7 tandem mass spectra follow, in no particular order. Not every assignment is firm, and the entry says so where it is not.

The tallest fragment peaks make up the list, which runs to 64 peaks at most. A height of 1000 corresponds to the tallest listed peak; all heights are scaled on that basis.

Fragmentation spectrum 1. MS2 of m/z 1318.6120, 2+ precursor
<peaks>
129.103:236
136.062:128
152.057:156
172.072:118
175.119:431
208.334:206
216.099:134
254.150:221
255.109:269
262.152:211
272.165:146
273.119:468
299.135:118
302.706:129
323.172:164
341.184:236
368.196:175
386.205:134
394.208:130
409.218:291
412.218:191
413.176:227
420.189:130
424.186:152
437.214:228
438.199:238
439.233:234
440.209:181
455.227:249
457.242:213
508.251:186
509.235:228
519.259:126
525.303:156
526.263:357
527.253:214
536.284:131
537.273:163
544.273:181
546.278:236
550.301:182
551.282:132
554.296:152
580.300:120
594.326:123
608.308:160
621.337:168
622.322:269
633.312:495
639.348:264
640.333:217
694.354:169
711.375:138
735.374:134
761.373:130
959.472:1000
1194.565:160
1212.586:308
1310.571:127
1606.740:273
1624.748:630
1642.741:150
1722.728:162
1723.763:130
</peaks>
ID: GNTLASIASVPSNNPSS[Phospho]PTQSHFSR
Confidence: 95%
Next best: GNTLASIASVPSNNPS[Phospho]SPTQSHFSR - 5%
These differ only in where the modification sits.
Matched peaks (first sequence):
- y(1), 175.119
- y(2), 262.152
- y(3), 409.218
- y(4), 546.278
- y(5), 633.312
- y(6), 761.373
- y(8), 959.472
- y(15), 1722.728
- b(2), 172.072
- b(3), 273.119
- b(4), 386.205
- b(5), 457.242
- b(6), 544.273
- y(11)-H3PO4, 1212.586
- y(15)-H3PO4, 1624.748
- b(3)-H2O, 255.109
- b(4)-H2O, 368.196
- b(5)-H2O, 439.233
- b(6)-H2O, 526.263
- b(6)-NH3, 527.253
- b(7)-H2O, 639.348
- b(7)-NH3, 640.333
- b(8)-NH3, 711.375
- internal NT, 216.099
- internal PSN, 299.135
- internal PSNN, 413.176

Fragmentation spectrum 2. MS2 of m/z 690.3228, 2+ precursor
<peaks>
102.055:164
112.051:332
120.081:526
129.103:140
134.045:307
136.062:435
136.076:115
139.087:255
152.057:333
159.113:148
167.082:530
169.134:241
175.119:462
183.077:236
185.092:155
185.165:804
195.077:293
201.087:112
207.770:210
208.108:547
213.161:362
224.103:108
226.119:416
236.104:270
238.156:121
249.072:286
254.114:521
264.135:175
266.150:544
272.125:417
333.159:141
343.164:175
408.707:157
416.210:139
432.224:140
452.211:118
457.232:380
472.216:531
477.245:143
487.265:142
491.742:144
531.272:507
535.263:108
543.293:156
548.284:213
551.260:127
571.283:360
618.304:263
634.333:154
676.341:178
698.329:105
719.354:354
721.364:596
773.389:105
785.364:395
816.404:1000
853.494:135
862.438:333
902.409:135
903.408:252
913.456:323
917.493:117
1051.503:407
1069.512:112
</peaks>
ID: VLSS[Phospho]PPTSPGAMR
Confidence: 95%
Next best: none
Matched peaks:
- y(1), 175.119
- y(5), 531.272
- y(6), 618.304
- y(7), 719.354
- y(8), 816.404
- y(8)^2, 408.707
- y(9), 913.456
- y(9)^2, 457.232
- b(2), 213.161
- y(4)-H2O, 416.210
- y(10)-H3PO4^2, 491.742
- y(11)-H3PO4, 1069.512
- y(11)-H3PO4^2, 535.263
- a(2), 185.165
- internal PGA, 226.119
- internal TSPG, 343.164

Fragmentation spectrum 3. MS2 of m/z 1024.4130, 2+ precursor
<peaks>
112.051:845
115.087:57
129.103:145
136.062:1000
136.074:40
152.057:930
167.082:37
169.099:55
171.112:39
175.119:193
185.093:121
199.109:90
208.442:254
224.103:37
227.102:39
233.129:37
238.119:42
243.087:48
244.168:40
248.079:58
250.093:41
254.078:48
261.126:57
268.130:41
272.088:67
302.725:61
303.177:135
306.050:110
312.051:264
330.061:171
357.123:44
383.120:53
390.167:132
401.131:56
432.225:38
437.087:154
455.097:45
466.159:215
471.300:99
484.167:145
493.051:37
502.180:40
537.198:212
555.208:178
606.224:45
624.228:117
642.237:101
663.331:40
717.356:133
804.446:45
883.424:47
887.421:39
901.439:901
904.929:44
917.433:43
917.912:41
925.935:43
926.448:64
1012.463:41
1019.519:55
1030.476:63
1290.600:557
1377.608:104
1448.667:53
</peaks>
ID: S[Phospho]SDETASPYEPSPTSEQR
Confidence: 50%
Next best: SSDET[Phospho]ASPYEPSPTSEQR - 40%; SS[Phospho]DETASPYEPSPTSEQR - 10%
These differ only in where the modification sits.
Matched peaks (first sequence):
- y(1), 175.119
- y(2), 303.177
- y(3), 432.225
- y(6), 717.356
- y(8), 901.439
- y(9), 1030.476
- y(11), 1290.600
- y(12), 1377.608
- y(13), 1448.667
- y(8)-H2O, 883.424
- y(9)-H2O, 1012.463
- b(3)-H3PO4, 272.088
- b(4)-H3PO4, 401.131
- b(5)-H3PO4, 502.180
- internal PYE, 390.167
- imm Y, 136.074

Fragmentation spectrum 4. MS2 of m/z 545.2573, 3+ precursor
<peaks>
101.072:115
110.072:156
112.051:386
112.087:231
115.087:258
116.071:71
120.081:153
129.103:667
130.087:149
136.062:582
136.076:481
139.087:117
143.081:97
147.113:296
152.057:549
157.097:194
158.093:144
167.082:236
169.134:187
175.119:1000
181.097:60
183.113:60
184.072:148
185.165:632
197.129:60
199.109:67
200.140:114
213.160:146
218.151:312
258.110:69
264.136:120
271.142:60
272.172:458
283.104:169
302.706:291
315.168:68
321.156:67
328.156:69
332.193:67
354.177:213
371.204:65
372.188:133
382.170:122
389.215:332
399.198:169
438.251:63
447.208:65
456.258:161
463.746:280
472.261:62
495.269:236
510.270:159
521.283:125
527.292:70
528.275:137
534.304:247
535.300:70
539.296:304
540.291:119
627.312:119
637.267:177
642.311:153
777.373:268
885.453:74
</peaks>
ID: AAQEQVSSPVPTS[Phospho]PR
Confidence: 70%
Next best: AAQEQVSSPVPT[Phospho]SPR - 10%
These differ only in where the modification sits.
Matched peaks (first sequence):
- y(1), 175.119
- y(2), 272.172
- y(5), 637.267
- b(2), 143.081
- b(3), 271.142
- b(6), 627.312
- y(1)-NH3, 158.093
- y(5)-H3PO4, 539.296
- b(4)-H2O, 382.170
- a(2), 115.087
- internal QVS, 315.168
- imm Q, 101.072
- imm R-NH3, 112.087

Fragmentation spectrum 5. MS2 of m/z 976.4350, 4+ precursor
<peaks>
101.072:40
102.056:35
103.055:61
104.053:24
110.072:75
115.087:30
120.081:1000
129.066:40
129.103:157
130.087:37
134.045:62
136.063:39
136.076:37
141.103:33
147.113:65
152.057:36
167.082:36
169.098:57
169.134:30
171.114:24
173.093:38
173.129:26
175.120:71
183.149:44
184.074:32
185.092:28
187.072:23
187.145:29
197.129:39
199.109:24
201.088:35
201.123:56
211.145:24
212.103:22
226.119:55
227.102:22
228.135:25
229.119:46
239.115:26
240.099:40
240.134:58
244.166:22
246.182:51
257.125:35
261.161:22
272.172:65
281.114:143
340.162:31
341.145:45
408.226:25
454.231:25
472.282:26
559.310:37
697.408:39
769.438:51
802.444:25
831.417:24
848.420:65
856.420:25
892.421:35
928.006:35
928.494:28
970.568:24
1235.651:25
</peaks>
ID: QQTIAAAEYQRPHS[Phospho]PS[Phospho]PPPPDTETTGHPAFDGDVK
Confidence: 40%
Next best: none
Matched peaks:
- y(1), 147.113
- y(2), 246.182
- y(8), 848.420
- y(17)^2, 892.421
- b(2), 257.125
- y(1)-H2O, 129.103
- y(1)-NH3, 130.087
- b(2)-H2O, 239.115
- b(2)-NH3, 240.099
- b(3)-H2O, 340.162
- b(3)-NH3, 341.145
- b(4)-NH3, 454.231
- a(1), 101.072
- internal PA-CO, 141.103
- internal PA, 169.098
- internal AE-CO, 173.093
- internal AE, 201.088
- imm E, 102.056
- imm H, 110.072
- imm F, 120.081
- imm Y, 136.076

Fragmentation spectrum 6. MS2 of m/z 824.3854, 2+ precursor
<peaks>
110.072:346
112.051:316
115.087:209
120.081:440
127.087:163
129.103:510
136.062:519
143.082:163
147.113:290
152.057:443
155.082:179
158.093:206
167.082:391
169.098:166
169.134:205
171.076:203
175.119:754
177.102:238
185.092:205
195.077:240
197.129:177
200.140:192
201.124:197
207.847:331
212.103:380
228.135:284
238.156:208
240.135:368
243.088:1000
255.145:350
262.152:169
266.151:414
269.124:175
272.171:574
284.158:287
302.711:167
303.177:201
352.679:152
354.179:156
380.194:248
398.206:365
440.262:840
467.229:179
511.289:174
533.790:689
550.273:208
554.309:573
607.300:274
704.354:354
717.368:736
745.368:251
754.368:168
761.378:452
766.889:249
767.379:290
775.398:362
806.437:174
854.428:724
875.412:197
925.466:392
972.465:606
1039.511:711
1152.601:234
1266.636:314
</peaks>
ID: ST[Phospho]LNLNAHYNPAPR
Confidence: 50%
Next best: S[Phospho]TLNLNAHYNPAPR - 45%
These differ only in where the modification sits.
Matched peaks (first sequence):
- y(1), 175.119
- y(2), 272.171
- y(4), 440.262
- y(5), 554.309
- y(6), 717.368
- y(7), 854.428
- y(8), 925.466
- y(9), 1039.511
- y(10), 1152.601
- y(11), 1266.636
- y(1)-NH3, 158.093
- y(2)-NH3, 255.145
- b(2)-H3PO4, 171.076
- b(3)-H3PO4, 284.158
- b(4)-H3PO4, 398.206
- b(5)-H3PO4, 511.289
- parent-H3PO4^2, 775.398
- internal PAP, 266.151
- internal NPAP, 380.194
- imm H, 110.072

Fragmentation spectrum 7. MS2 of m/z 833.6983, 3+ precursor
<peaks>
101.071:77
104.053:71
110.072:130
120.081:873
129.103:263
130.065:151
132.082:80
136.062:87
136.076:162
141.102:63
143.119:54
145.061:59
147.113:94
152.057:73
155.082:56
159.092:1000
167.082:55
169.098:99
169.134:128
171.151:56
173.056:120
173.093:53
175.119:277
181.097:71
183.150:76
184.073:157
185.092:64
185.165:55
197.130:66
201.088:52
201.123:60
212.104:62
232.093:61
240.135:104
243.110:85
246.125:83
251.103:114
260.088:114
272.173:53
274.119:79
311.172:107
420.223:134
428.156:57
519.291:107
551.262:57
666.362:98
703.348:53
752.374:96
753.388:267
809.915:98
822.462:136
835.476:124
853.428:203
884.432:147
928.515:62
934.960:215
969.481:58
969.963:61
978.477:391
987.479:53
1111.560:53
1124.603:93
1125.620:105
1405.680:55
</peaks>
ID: DGSWSYSGRPGS[Phospho]AGGLMSFVSASR
Confidence: 95%
Next best: none
Matched peaks:
- y(1), 175.119
- y(4), 420.223
- y(5), 519.291
- y(6), 666.362
- y(7), 753.388
- y(8), 884.432
- y(11), 1111.560
- b(2), 173.056
- b(3), 260.088
- y(15)-H3PO4, 1405.680
- y(15)-H3PO4^2, 703.348
- y(17)-H3PO4^2, 809.915
- y(18)-H3PO4^2, 853.428
- y(19)-H3PO4^2, 934.960
- y(20)-H3PO4^2, 978.477
- b(4)-H2O, 428.156
- a(2), 145.061
- a(3), 232.093
- internal PG, 155.082
- internal SW-CO, 246.125
- internal SY, 251.103
- internal SW, 274.119
- imm M, 104.053
- imm F, 120.081
- imm Y, 136.076
- imm W, 159.092

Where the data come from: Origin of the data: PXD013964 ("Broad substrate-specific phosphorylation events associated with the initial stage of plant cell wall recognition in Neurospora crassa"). Sample species: Neurospora crassa. Proteins were cut into peptides with trypsin. The experiment used Q Exactive as its mass spectrometer.